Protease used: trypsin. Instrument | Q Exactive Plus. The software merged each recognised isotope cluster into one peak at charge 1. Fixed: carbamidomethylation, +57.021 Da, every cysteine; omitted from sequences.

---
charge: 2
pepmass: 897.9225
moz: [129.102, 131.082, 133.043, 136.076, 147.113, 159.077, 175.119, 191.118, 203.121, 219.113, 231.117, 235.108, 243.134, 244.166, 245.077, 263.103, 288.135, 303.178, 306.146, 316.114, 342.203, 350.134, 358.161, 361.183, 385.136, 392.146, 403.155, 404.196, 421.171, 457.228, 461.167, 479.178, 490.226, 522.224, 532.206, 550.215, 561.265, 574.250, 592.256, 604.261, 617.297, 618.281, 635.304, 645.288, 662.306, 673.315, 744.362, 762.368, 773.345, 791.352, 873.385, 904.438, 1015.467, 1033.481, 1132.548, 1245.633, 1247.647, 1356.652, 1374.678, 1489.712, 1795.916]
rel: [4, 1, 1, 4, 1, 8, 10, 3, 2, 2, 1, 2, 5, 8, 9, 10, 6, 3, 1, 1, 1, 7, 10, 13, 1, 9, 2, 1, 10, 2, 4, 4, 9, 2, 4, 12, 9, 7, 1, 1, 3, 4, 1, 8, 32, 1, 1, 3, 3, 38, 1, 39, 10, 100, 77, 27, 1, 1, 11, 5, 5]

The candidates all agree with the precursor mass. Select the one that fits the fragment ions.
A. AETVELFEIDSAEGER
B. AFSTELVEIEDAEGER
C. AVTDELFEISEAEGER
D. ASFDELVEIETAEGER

Selected: D, ASFDELVEIETAEGER.

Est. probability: 99%
Assigned peaks: a2 131.082 | b2 159.077 | y1 175.119 | int. SF 235.108 | int. EL 243.134 | int. DE 245.077 | int. FD 263.103 | b3-H2O 288.135 | b3 306.146 | int. EGE 316.114 | int. ELV 342.203 | int. SFD 350.134 | int. DEL 358.161 | y3 361.183 | int. FDE 392.146 | b4 421.171 | int. DELV 457.228 | int. SFDE 479.178 | y4 490.226 | a5 522.224 | b5-H2O 532.206 | b5 550.215 | y5 561.265 | b6-H2O 645.288 | y6 662.306 | b7-H2O 744.362 | b7 762.368 | y7-H2O 773.345 | y7 791.352 | y8 904.438 | y9-H2O 1015.467 | y9 1033.481 | y10 1132.548 | y11 1245.633 | y12 1374.678 | y13 1489.712